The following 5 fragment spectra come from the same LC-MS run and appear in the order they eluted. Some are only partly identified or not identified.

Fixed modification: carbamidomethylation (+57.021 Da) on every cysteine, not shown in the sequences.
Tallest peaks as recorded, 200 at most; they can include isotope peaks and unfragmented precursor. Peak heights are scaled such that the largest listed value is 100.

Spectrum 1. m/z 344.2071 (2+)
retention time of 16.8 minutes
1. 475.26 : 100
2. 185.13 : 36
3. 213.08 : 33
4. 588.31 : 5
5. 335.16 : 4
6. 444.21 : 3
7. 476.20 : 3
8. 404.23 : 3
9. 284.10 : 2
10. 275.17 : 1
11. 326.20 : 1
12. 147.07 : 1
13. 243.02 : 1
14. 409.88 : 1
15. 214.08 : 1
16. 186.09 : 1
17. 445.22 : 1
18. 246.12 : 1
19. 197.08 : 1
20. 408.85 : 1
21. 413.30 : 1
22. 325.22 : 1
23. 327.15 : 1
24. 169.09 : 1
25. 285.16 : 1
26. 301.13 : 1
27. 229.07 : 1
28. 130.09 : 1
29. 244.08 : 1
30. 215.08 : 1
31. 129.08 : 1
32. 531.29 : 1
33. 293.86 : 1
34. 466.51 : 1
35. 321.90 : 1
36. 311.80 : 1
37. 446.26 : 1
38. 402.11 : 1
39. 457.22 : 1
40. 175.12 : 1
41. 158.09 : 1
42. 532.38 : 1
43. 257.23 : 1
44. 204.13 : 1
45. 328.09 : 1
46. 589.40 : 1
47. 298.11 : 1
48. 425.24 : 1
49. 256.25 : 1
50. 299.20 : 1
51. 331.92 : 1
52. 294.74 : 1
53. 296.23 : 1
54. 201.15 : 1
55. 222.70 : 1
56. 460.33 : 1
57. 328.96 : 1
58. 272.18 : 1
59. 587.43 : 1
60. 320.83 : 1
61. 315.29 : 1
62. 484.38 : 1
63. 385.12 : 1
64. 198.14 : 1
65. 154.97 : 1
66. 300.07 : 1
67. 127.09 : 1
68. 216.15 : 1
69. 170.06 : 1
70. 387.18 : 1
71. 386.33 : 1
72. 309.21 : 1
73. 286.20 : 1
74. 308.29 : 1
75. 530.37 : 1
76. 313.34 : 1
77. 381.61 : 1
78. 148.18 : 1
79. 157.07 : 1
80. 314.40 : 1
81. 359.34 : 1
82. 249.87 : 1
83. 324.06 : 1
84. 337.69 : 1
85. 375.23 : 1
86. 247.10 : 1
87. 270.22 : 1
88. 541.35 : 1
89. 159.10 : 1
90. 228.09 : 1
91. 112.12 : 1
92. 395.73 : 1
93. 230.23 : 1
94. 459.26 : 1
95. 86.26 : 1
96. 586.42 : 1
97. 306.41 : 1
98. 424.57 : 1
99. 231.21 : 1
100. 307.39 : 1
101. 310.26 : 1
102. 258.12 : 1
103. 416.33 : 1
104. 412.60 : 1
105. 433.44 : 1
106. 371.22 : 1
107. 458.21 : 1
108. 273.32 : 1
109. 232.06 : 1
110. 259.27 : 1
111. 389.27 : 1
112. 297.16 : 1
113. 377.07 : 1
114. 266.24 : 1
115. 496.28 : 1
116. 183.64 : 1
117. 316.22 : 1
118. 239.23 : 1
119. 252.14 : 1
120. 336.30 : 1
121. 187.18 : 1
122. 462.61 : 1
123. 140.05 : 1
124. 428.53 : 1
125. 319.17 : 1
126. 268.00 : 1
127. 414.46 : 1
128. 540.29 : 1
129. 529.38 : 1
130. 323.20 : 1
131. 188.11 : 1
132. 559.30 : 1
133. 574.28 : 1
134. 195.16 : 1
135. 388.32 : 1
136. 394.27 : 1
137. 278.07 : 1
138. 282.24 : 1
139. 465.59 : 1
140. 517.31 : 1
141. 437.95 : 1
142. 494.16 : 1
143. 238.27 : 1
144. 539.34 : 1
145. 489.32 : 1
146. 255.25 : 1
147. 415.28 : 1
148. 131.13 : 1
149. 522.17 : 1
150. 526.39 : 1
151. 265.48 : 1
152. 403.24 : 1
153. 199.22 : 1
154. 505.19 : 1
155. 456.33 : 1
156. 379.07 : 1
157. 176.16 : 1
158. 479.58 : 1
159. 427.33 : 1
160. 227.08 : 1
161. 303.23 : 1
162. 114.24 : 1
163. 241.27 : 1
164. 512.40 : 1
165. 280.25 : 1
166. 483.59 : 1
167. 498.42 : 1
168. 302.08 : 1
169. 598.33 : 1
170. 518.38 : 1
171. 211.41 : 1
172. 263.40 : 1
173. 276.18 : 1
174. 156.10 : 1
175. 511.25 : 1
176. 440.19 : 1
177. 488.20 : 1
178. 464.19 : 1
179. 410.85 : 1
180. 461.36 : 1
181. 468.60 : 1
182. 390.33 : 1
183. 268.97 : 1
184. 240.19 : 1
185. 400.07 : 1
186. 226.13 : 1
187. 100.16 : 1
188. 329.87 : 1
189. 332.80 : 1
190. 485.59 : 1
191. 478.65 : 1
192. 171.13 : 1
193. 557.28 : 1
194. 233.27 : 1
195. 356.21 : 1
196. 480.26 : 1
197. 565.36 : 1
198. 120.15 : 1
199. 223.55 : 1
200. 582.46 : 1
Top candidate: VIAEAGK
Assignment confidence: firm, 99%
Peaks accounted for: y5+ = 475.26, a2+ = 185.13, b2+ = 213.08, y6+ = 588.31, precursor-H2O++ = 335.16, y5+ 13C = 476.20, y4+ = 404.23, y6+ 13C = 589.40

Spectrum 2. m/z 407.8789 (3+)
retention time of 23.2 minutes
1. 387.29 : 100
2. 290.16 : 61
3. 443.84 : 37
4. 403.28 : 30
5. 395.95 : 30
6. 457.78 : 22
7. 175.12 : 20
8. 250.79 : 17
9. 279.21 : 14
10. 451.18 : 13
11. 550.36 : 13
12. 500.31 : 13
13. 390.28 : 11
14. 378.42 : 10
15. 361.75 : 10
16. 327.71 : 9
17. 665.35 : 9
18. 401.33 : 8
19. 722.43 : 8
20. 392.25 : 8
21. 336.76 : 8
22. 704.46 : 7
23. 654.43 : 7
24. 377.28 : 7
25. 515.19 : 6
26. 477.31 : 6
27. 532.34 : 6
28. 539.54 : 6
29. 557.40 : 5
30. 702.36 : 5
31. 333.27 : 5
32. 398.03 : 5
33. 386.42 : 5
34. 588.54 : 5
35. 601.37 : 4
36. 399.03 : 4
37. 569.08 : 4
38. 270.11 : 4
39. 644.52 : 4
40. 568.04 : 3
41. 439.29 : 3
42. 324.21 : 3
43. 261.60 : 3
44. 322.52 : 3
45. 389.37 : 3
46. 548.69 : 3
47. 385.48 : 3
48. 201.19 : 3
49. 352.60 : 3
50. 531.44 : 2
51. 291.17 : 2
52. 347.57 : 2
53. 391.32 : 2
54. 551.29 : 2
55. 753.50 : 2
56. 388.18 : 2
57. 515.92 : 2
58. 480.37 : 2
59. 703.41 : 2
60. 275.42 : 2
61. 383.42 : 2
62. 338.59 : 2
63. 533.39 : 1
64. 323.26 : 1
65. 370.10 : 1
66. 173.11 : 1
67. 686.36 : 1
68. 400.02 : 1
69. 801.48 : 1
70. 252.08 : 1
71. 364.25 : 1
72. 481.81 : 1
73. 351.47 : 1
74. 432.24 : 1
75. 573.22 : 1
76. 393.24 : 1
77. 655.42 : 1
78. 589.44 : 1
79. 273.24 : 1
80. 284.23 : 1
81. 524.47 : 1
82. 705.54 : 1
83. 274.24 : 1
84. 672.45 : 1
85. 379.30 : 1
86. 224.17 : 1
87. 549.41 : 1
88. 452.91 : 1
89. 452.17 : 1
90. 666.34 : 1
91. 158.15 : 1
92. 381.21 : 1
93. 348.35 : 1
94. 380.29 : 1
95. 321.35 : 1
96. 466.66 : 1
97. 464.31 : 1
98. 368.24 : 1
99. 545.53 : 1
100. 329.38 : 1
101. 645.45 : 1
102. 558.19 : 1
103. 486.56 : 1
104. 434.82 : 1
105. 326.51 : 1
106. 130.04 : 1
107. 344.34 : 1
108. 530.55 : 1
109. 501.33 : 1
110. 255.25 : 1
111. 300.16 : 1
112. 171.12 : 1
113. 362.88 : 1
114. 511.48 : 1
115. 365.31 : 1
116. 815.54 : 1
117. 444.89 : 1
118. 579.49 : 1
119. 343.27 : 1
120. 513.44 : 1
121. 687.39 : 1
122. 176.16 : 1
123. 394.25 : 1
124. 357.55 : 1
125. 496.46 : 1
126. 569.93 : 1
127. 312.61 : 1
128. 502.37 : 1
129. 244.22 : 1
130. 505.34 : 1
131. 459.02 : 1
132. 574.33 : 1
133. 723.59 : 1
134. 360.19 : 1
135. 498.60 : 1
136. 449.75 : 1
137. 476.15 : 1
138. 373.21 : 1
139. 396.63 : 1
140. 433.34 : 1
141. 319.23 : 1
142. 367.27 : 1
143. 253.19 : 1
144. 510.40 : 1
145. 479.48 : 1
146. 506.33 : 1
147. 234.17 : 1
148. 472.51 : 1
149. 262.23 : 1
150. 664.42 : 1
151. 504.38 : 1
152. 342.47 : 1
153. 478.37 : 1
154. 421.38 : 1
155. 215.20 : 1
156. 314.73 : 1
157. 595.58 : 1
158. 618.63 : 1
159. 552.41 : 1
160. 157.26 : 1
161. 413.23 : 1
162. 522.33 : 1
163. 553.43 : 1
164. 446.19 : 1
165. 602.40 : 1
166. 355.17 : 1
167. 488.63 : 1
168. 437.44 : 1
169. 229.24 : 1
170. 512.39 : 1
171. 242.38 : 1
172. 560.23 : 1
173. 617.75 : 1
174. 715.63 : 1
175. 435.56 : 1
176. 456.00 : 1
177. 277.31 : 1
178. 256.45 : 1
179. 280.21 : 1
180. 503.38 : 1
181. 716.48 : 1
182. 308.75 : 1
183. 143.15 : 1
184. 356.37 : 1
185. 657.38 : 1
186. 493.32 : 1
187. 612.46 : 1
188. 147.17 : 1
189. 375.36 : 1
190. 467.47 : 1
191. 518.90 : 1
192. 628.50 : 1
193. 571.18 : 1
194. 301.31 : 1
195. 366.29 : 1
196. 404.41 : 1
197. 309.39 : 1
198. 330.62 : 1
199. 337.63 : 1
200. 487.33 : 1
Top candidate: LHAEVDGPIDR
Assignment confidence: firm, 99%
Peaks accounted for: y2+ = 290.16, y3+ = 403.28, b9-H2O++ = 457.78, y1+ = 175.12, y4++ = 250.79, y5++ = 279.21, b4+ = 451.18, b5+ = 550.36, y4+ = 500.31, b7++ = 361.75, y6-H2O++ = 327.71, b6+ = 665.35, b8-H2O++ = 401.33, b7+ = 722.43, y6++ = 336.76, b5-H2O+ = 532.34, y5+ = 557.40, b6++ = 333.27, b5+ 13C = 551.29, b5-H2O+ 13C = 533.39, b4+ 13C = 452.17, b6+ 13C = 666.34, y4+ 13C = 501.33, b7+ 13C = 723.59, y3+ 13C = 404.41

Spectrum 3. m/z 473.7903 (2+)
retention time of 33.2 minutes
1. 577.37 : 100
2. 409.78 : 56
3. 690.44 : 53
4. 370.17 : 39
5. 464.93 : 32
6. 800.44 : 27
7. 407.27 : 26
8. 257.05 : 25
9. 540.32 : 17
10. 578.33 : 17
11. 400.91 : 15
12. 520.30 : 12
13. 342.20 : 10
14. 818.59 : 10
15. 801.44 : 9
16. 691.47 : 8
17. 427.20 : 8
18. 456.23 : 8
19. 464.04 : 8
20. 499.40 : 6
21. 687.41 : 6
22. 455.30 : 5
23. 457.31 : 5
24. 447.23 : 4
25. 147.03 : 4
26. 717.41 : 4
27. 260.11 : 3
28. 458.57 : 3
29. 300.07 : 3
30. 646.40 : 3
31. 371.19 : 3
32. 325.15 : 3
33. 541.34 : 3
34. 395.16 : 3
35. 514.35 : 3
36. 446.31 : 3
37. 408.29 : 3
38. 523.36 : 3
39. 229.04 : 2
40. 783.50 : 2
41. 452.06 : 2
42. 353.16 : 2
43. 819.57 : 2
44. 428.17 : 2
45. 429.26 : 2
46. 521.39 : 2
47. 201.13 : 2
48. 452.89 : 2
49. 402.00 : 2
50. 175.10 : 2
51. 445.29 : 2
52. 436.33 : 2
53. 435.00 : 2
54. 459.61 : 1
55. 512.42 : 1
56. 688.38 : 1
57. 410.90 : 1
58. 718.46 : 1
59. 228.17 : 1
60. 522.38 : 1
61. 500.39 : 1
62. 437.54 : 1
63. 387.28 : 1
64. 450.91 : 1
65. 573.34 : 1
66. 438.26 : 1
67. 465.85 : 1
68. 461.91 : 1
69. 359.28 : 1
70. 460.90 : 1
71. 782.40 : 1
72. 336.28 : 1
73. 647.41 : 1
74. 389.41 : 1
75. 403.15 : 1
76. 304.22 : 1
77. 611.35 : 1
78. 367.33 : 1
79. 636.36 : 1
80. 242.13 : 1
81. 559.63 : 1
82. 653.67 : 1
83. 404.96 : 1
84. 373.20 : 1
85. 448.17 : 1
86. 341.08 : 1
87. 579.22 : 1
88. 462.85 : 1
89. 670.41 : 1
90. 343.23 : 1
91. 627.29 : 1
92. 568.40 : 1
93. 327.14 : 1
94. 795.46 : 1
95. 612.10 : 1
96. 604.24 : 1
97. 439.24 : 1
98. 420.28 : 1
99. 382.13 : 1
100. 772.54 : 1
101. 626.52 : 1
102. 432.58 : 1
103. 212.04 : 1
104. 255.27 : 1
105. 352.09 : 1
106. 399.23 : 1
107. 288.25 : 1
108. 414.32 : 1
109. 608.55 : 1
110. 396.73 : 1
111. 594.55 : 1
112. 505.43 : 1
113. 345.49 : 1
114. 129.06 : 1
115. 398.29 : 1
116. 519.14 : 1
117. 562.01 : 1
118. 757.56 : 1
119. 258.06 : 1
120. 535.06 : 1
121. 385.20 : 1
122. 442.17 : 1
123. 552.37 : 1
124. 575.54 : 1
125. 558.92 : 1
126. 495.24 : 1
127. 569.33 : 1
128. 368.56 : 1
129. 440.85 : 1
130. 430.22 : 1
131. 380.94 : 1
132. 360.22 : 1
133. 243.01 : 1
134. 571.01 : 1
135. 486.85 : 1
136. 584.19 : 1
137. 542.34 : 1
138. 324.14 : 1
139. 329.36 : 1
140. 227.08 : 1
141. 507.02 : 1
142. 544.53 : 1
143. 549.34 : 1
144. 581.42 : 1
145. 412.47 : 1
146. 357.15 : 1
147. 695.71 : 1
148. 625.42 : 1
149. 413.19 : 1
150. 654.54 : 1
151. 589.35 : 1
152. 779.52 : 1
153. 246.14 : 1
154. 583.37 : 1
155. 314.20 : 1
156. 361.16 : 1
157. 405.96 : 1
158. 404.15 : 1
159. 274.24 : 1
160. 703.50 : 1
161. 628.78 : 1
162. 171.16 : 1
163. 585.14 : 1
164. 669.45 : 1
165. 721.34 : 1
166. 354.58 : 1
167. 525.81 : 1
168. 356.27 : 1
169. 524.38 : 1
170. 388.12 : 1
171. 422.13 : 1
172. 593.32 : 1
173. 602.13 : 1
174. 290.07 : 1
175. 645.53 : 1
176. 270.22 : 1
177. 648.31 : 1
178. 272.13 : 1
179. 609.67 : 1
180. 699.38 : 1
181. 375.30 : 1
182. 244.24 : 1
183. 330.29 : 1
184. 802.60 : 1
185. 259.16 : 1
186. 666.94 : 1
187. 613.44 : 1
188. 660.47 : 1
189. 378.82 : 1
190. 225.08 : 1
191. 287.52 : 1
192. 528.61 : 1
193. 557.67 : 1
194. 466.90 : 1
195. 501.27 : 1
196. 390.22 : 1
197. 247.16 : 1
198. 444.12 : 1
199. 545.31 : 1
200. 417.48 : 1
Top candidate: GAQLGIFIK
Assignment confidence: fair, 65%
Other possibilities: GAQLGIFLK [speculative, 35%]
Peaks accounted for for the leading candidate: y5+ = 577.37, y7++ = 409.78, y6+ = 690.44, b4+ = 370.17, precursor-H2O++ = 464.93, b8+ = 800.44, y3+ = 407.27, b3+ = 257.05, b6+ = 540.32, y5+ 13C = 578.33, y4+ = 520.30, a4+ = 342.20, y7+ = 818.59, y6+ 13C = 691.47, b5+ = 427.20, b7+ = 687.41, y1+ = 147.03, y2+ = 260.11, b4+ 13C = 371.19, b6+ 13C = 541.34, y3+ 13C = 408.29, b6-NH3+ = 523.36, a3+ = 229.04, b8-NH3+ = 783.50, b4-NH3+ = 353.16, y7+ 13C = 819.57, b5+ 13C = 428.17, y4+ 13C = 521.39, b7+ 13C = 688.38, b6-NH3+ 13C = 524.38

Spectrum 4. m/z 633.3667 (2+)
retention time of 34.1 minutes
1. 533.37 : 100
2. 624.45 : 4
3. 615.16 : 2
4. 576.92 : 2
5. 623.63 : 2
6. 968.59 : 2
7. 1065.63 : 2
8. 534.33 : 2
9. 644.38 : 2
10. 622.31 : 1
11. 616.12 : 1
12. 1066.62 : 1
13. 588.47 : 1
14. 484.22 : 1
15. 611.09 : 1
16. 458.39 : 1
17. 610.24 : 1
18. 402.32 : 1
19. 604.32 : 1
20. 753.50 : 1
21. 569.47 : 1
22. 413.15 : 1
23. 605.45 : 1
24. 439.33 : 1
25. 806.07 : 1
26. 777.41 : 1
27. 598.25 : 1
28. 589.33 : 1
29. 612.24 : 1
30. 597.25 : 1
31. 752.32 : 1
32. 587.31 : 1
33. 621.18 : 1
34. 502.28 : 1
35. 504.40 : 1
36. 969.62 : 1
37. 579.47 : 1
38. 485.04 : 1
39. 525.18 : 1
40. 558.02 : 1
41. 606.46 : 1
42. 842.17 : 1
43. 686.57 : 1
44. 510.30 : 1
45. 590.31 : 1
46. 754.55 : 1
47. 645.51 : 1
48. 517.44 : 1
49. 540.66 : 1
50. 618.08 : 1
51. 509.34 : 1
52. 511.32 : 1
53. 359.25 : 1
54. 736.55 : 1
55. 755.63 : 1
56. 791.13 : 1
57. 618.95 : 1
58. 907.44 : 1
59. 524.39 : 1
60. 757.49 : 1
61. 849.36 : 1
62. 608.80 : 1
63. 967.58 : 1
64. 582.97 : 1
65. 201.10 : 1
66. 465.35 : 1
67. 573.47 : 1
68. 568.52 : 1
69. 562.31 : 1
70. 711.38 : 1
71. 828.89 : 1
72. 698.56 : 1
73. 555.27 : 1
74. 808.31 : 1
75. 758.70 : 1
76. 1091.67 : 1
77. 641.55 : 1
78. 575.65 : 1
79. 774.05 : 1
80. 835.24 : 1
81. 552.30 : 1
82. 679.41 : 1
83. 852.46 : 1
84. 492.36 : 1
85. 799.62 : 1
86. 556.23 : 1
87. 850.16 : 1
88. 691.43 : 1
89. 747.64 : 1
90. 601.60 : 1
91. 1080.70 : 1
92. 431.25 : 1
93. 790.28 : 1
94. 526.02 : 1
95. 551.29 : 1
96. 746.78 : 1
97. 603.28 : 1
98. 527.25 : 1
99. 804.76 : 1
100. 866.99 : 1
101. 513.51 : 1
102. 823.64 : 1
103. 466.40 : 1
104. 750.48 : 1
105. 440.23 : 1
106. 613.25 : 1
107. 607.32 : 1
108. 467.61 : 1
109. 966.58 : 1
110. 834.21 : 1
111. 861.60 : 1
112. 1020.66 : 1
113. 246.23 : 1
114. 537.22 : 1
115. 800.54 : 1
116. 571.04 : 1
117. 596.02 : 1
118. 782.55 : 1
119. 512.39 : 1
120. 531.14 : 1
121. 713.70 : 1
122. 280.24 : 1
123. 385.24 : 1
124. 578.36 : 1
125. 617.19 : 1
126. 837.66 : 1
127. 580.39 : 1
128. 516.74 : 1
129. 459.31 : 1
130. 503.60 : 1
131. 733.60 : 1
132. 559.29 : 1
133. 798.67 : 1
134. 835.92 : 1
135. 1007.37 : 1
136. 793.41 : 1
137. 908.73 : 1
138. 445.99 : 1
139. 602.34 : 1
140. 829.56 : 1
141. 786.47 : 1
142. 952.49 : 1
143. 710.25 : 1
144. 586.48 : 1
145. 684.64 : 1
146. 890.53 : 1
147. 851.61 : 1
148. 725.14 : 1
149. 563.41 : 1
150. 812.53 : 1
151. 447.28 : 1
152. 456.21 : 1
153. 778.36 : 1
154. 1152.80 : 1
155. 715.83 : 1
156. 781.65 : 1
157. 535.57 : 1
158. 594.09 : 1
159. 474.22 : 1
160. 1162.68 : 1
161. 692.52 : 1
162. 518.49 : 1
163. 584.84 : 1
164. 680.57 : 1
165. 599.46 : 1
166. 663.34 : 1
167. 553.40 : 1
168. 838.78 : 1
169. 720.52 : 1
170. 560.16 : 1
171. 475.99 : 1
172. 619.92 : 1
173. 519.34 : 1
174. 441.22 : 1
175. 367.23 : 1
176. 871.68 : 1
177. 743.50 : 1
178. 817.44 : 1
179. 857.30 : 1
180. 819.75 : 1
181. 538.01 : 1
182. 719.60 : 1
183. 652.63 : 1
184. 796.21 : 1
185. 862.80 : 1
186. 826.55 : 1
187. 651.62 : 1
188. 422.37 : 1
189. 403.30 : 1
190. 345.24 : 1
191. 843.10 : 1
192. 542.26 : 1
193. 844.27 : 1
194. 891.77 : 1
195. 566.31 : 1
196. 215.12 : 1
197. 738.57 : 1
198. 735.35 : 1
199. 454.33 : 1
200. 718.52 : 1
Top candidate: LSPPNIGEVLAR
Assignment confidence: good, 90%
Peaks accounted for: y10++ = 533.37, precursor-H2O++ = 624.45, y11++ = 576.92

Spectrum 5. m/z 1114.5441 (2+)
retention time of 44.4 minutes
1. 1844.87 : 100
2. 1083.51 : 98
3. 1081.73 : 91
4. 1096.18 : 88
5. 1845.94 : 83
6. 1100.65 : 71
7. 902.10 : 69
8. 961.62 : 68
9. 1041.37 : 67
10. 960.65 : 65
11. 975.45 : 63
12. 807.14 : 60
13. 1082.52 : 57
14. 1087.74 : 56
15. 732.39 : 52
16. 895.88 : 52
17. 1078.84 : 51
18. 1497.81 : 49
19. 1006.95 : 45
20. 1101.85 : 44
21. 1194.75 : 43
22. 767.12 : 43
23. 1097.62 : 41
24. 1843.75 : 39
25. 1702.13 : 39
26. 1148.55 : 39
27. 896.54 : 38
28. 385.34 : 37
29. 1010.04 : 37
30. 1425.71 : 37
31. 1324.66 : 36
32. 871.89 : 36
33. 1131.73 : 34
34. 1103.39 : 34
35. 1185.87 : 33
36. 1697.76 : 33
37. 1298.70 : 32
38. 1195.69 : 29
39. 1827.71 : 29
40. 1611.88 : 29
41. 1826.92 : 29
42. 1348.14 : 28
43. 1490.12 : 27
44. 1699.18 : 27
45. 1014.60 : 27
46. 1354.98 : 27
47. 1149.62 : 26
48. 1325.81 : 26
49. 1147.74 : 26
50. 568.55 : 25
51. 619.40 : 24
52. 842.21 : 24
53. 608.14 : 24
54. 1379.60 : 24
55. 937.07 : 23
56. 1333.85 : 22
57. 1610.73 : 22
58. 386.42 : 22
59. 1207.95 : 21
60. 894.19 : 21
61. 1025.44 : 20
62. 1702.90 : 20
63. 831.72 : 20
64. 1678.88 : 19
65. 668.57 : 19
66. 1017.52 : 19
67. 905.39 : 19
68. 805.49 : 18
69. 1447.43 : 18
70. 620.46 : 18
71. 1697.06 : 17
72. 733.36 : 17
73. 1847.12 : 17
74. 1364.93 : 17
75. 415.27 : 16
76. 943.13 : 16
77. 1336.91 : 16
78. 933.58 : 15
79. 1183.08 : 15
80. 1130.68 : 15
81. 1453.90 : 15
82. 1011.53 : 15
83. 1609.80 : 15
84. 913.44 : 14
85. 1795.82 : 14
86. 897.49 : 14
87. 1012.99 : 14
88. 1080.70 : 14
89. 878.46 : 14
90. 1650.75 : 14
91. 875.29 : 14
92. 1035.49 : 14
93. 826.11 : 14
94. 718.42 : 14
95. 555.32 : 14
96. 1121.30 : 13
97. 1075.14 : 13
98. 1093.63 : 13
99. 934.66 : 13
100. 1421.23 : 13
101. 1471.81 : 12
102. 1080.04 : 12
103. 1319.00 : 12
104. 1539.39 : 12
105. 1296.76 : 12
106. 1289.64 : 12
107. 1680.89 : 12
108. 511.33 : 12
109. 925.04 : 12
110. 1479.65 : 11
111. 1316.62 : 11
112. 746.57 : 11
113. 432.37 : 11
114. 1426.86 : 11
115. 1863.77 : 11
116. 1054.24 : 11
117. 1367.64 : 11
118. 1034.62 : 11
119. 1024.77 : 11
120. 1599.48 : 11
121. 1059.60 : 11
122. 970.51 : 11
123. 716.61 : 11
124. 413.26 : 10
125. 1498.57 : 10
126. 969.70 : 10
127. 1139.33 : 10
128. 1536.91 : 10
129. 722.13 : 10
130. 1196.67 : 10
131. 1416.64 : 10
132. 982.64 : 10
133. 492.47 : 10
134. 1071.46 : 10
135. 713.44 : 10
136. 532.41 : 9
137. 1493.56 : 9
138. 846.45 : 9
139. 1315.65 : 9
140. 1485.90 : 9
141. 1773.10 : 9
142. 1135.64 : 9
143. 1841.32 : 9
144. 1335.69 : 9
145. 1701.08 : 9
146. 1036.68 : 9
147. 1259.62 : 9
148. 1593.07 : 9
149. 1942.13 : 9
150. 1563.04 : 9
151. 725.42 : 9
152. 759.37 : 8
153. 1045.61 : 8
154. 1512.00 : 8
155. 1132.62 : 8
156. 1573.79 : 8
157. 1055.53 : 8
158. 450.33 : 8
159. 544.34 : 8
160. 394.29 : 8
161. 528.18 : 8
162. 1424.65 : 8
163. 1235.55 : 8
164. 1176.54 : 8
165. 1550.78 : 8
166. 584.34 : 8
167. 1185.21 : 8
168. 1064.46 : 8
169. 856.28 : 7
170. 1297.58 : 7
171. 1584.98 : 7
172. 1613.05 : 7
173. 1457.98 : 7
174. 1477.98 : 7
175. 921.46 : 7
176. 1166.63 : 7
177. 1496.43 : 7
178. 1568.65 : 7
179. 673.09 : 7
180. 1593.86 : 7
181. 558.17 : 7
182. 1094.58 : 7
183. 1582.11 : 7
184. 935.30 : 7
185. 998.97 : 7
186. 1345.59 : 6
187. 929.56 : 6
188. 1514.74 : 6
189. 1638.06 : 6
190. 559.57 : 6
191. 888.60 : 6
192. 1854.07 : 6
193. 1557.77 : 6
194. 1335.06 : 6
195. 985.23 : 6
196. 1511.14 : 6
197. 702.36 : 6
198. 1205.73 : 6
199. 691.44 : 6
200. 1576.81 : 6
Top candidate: VDEIAEFTELGEYLSM[Oxidation]PLR
Assignment confidence: good, 90%
Peaks accounted for: y9+ = 1081.73, y6+ = 732.39, y7+ = 895.88, y10+ = 1194.75, b16+ = 1843.75, y3+ = 385.34, y10+ 13C = 1195.69, b10+ = 1147.74, y5+ = 619.40, b12+ = 1333.85, b15-H2O+ = 1678.88, b8+ = 905.39, b15+ = 1697.06, y6+ 13C = 733.36, b14+ = 1609.80, b9+ = 1034.62, y8+ = 1024.77, y4+ = 532.41, b12-H2O+ = 1315.65, y14+ = 1701.08, b5+ = 528.18, y12+ = 1424.65

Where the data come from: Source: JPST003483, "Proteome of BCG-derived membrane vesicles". Organism: Mycobacterium tuberculosis variant bovis BCG. Vesicle proteins (10 µg) separated by 12% SDS-PAGE, Coomassie stained, 4 gel pieces per lane excised, reduced, alkylated, trypsin in-gel digested; nanoLC-MS/MS on Orbitrap Velos Pro with Advance UHPLC. Sample details: strain: BCG; material: membrane vesicles; extract: SDS-PAGE in-gel tryptic digest. For digestion, trypsin was used. Data acquired on LTQ Orbitrap Velos Pro. Fragment masses are of low resolution, good to about 0.5 m/z.